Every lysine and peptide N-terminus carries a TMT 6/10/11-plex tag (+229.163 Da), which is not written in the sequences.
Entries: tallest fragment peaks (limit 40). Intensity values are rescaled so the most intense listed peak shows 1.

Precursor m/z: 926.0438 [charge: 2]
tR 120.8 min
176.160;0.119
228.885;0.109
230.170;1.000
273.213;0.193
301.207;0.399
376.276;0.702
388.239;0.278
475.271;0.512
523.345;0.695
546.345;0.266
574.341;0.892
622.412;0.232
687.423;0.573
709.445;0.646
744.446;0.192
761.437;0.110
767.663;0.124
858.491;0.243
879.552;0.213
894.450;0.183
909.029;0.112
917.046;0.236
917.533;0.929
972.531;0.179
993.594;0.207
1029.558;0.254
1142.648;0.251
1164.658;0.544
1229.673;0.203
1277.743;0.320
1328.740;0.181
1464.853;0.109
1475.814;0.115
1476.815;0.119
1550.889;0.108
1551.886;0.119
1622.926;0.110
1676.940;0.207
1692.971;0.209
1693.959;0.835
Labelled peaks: 376.276 (y1), 523.345 (y2), 622.412 (y3), 709.445 (y4), 879.552 (y6), 993.594 (y7), 1164.658 (y9), 1277.743 (y10), 1550.889 (y13), 301.207 (b1), 388.239 (b2), 475.271 (b3), 574.341 (b4), 687.423 (b5), 744.446 (b6), 858.491 (b7), 972.531 (b8), 1029.558 (b9), 1142.648 (b10), 1229.673 (b11), 1328.740 (b12), 1475.814 (b13), 273.213 (a1), 546.345 (a4), 917.533 (parent-17^2), 230.170 (cleaved tag), 1476.815 (b13 iso1), 1551.886 (y13 iso1)
First choice: ASSVLGNNGISVFK, high, 99%
Modified residues: only the fixed ones; Calculated mass: 1850.0667 Da; Matched intensity: 81%; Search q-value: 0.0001; Neutral mass: 1850.073 Da; Stretches of unproven order: none

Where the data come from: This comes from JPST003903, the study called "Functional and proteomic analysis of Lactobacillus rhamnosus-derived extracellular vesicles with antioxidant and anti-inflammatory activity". The sample analysed here came from Lacticaseibacillus rhamnosus. Protein digestion was performed with trypsin. The experiment used HCD for fragmentation.